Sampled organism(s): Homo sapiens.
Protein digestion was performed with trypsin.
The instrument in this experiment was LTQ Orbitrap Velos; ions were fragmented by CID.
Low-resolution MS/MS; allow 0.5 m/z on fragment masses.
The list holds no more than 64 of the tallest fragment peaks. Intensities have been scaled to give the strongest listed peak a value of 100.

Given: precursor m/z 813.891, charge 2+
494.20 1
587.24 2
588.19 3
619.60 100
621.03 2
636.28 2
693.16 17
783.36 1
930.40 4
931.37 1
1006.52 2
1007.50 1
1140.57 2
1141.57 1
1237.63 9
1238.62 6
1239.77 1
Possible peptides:
- ELFPPLFM[Oxidation]AAFDGR | 99%
Modifications: oxidation on M8
Theoretical neutral mass: 1625.7912 Da
Intensity explained: 92%
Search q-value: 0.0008
From protein: Melanoma antigen preferentially expressed in tumors (PRAME, P78395)
Organism: Homo sapiens
Precursor neutral mass: 1625.767 Da
Residues the ladder does not order: E1-L2, P5-L6, F11-R14
Peak labels:
494.20 → y4+
636.28 → y6+
783.36 → y7+
930.40 → y8+
1140.57 → y10+
1237.63 → y11+
619.60 → y11++
693.16 → y12++
931.37 → y8+ M+1
1141.57 → y10+ M+1
1238.62 → y11+ M+1